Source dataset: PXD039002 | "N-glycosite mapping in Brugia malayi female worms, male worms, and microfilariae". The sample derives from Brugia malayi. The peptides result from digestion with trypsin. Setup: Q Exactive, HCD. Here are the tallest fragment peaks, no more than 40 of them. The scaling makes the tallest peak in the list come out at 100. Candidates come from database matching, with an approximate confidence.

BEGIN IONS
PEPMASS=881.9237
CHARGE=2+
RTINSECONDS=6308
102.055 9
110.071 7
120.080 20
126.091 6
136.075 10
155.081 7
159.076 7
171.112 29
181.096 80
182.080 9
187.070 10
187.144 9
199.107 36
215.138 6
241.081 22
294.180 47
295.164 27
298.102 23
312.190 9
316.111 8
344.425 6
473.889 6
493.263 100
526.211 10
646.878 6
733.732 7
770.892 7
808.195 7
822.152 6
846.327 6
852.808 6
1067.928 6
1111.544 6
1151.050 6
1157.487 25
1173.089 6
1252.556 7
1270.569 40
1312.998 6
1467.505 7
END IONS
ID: EGEEVLNDAEAIPTIY
Match probability: 90%
Alternatives: nothing close
Modified residues: none
Formula: C77H119N17O30
Calculated mass: 1761.8309 Da
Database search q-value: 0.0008
Specificity: one end was not made by the enzyme
Order not shown by the fragments: E1-G2, E4-A11, P13-T14
Fragment matches: 102.06 -> a1+, 136.08 -> imm Y, 159.08 -> a2+, 171.11 -> internal PT-CO, 181.10 -> internal PT-H2O, 182.08 -> y1+, 187.07 -> b2+, 187.14 -> internal TI-CO, 199.11 -> internal PT, 215.14 -> internal TI, 294.18 -> internal IPT-H2O, 295.16 -> y2+, 298.10 -> b3-H2O+, 312.19 -> internal IPT, 316.11 -> b3+, 493.26 -> y4+, 526.21 -> b5-H2O+, 1157.49 -> b11+, 1252.56 -> b12-H2O+, 1270.57 -> b12+